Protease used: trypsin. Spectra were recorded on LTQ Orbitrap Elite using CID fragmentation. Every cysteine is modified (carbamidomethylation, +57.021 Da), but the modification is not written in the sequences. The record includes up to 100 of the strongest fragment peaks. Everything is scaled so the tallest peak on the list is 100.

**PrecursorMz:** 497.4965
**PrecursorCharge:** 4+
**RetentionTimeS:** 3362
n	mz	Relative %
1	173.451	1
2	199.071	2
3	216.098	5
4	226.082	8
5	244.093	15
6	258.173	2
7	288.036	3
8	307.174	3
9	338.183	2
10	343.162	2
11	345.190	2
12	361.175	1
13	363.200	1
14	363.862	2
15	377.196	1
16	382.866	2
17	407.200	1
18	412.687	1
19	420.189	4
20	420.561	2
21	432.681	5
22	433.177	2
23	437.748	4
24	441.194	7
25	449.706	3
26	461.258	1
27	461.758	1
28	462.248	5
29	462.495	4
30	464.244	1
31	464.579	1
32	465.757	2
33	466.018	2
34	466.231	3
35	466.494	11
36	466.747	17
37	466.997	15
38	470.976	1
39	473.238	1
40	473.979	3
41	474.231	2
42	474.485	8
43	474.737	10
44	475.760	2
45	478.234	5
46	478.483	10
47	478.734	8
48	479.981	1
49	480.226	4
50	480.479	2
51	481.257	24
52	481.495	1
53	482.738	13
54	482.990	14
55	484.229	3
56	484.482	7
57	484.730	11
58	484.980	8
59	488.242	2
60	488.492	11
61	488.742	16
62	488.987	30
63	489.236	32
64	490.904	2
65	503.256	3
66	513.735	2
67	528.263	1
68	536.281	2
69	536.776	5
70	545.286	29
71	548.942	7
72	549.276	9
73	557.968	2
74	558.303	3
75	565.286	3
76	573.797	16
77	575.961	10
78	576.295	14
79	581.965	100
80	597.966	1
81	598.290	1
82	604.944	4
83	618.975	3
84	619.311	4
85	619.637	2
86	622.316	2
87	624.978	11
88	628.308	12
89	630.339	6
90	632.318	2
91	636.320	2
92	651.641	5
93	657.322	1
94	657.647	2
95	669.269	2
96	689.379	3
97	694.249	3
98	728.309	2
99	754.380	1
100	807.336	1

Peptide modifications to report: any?
Yes, it carries oxidation on M6.

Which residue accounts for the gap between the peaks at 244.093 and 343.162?
A gap of 99.069 fits valine (V), residue mass 99.068.

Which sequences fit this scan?
1. NEVHTM(+15.99)LGQSTEEIRAR (almost certain)

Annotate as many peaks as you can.
216.098	a2+
226.082	b2-H2O+
244.093	b2+
258.173	y4++
338.183	int VHT
343.162	b3+
363.862	y9+++
382.866	y10+++
412.687	b7-NH3++
420.561	y11+++
441.194	b8-NH3++
449.706	b8++
481.257	y8++
481.495	precursor-CH4SO++++
503.256	y13+++
513.735	b9++
536.281	y9-H2O++
536.776	y9-NH3++
545.286	y9++
548.942	y14+++
549.276	y14+++ M+1
565.286	y10-NH3++
573.797	y10++
581.965	y15+++
624.978	y16+++
630.339	y11++
728.309	b6+
754.380	y13++

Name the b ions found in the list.
b2, b3, b6, b8 and b9.

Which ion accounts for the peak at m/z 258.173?
m/z 258.173 is assigned as y4++, that is, the last 4 residues (IRAR), charge 2+.

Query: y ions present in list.
y4, y8, y9, y10, y11, y13, y14, y15 and y16.